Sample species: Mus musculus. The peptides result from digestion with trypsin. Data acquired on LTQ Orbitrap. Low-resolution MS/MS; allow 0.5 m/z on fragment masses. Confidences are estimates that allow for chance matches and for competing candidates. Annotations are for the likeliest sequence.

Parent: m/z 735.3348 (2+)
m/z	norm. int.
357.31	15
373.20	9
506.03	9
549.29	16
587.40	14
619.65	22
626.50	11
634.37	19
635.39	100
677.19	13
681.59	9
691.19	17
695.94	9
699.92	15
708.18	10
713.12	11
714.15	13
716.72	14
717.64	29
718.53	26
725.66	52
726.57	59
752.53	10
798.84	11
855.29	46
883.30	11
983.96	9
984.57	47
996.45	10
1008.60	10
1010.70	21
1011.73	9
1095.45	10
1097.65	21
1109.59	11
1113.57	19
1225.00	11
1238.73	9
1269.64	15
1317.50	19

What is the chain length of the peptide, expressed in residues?
It contains 13 residues.

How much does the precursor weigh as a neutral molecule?
1468.655 Da, obtained as 2 × (m/z − 1.00728).

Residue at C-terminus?
Lysine, symbol K.

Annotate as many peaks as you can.
y3 +GFK[Label:13C(6)]: 357.31
y5 +TE: 587.40
y7 +HM: 855.29
y8 +E: 984.57
y9 +I: 1097.65
y9^2: 549.29
y11 +GD: 1269.64
y11^2: 635.39
y12^2 +E: 699.92
b4: 373.20
b7 +IEH: 752.53
b10 +MTE: 1113.57
b12 +GF: 1317.50
y11-H2O^2: 626.50
b10-H2O: 1095.45
p-H2O^2: 726.57

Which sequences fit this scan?
AEGDIEHMTEGFK[Label:13C(6)]
Posterior probability: 0.99

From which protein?
Ataxin-10 (Atxn10, P28658), residues 359 to 371.

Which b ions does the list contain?
b4, b7, b10 and b12.

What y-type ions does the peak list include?
y3, y5, y7, y8, y9, y11 and y12.